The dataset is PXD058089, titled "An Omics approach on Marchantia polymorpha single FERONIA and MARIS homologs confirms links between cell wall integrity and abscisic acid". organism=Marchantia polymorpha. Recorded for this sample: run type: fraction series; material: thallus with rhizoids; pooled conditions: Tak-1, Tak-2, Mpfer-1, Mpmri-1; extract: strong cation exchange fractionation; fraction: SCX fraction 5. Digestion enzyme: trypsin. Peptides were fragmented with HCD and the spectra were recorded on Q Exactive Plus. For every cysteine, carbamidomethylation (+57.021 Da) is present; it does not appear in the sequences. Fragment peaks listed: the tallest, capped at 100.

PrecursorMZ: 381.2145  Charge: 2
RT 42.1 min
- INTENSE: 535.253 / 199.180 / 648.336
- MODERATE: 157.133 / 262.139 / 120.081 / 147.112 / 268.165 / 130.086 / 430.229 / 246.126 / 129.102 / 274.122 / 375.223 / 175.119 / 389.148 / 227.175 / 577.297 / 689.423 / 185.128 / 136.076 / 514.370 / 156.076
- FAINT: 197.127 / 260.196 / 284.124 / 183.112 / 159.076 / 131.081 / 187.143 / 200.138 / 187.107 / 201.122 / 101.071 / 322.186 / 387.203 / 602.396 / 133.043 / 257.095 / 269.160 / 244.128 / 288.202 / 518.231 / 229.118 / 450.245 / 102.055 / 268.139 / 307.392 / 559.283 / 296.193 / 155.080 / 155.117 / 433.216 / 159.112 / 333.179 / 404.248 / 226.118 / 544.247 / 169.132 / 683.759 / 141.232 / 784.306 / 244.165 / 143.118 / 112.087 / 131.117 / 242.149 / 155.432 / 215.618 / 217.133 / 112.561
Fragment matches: 147.112 (y1), 262.139 (y2), 333.179 (y3), 430.229 (y4), 215.618 (y4²⁺), 577.297 (y5), 648.336 (y6), 185.128 (b2), 129.102 (y1-H2O), 130.086 (y1-NH3), 244.128 (y2-H2O), 559.283 (y5-H2O), 157.133 (a2), 284.124 (int PAD), 387.203 (int AFPA), 120.081 (immonium F)
Peptide call: LAFPADK
Conf.: 99%
Formula: C36H56N8O10 | Calculated monoisotopic mass: 760.4119 Da | Precursor error: +3.3 ppm | Matched intensity: 38% | Backbone bonds with an ion: 6 of 6 | Order taken from the database: none